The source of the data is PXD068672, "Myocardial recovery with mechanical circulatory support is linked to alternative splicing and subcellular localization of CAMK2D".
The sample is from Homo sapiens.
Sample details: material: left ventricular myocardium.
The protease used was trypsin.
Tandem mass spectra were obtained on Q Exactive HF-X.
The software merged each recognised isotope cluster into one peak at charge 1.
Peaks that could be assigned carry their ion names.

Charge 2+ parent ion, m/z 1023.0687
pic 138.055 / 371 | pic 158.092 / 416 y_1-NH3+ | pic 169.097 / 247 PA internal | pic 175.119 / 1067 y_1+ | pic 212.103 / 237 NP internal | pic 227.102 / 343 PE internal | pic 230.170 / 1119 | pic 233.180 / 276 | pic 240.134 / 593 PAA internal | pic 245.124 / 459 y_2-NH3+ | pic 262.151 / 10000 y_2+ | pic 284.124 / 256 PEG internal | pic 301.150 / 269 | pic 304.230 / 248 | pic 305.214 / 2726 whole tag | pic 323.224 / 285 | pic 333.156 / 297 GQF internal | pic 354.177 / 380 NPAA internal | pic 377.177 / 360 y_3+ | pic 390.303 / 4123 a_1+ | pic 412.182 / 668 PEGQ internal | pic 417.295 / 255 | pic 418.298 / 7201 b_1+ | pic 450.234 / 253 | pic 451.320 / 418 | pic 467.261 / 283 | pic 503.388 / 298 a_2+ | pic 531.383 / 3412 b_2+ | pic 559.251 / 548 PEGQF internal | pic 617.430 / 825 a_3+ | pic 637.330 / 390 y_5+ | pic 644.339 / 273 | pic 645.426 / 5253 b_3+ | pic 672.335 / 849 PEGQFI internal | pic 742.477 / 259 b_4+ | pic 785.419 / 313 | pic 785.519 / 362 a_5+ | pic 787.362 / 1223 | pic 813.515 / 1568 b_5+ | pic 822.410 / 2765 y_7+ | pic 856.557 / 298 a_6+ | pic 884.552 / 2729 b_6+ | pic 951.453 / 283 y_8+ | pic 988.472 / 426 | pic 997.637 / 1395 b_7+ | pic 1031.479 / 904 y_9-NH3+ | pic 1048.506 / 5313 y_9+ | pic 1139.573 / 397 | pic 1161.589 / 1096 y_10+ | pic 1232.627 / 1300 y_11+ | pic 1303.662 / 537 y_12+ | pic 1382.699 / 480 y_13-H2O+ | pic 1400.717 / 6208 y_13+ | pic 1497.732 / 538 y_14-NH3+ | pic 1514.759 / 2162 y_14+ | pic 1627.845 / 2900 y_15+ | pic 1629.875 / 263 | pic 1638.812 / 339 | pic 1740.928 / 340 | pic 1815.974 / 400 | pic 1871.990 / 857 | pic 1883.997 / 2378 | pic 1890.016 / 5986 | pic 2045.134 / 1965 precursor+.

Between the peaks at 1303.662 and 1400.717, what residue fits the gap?
The separation is 97.055, consistent with proline (P) at residue mass 97.053.

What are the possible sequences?
(tmtpro)-ILNPAAIPEGQFIDSR (confident)

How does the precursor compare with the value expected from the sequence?
Calc. m/z 1023.0712, error -2.4 ppm.

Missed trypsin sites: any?
None.

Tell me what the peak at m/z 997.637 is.
That peak, m/z 997.637, is b_7+: the first 7 residues (ILNPAAI), charge 1+.